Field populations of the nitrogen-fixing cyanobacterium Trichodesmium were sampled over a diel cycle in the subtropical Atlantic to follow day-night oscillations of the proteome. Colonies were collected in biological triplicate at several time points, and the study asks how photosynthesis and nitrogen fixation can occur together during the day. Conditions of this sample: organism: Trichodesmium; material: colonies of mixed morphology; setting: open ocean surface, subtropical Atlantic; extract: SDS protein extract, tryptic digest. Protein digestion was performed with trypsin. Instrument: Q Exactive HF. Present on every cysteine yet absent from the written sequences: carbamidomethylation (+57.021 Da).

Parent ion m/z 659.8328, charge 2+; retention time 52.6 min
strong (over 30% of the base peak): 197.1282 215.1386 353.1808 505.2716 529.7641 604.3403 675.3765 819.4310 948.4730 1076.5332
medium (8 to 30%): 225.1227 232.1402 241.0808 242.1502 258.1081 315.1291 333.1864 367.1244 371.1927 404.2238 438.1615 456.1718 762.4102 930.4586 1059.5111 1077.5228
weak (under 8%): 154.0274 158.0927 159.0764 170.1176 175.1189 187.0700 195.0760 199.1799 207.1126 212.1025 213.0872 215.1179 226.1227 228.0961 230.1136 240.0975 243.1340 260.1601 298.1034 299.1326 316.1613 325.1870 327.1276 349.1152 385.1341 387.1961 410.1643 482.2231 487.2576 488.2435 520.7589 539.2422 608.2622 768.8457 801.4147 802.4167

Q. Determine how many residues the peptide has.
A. The peptide is 13 residues long.

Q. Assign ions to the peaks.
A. 819.4310 = y9; 948.4730 = y10; 505.2716 = y5; 215.1386 = a2; 675.3765 = y7; 529.7641 = y11-H2O++; 604.3403 = y6; 353.1808 = b3-H2O; 1076.5332 = y11; 762.4102 = y8; 404.2238 = y4; 258.1081 = QE internal; 225.1227 = b2-H2O; 1059.5111 = y11-NH3; 333.1864 = y3; 930.4586 = y10-H2O; 371.1927 = b3; 232.1402 = y2; 315.1291 = QEG internal; 242.1502 = IQ internal; 482.2231 = b4-H2O; 243.1340 = b2; 230.1136 = ATG internal; 240.0975 = QE-H2O internal; 175.1189 = y1; 316.1613 = y3-NH3; 539.2422 = b5-H2O; 212.1025 = ATG-H2O internal; 801.4147 = y9-H2O; 487.2576 = y5-H2O; 387.1961 = y4-NH3; 488.2435 = y5-NH3; 158.0927 = y1-NH3; 187.0700 = EG internal; 159.0764 = SA internal

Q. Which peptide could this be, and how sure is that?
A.
1. EIQEGSAVTATGR	0.99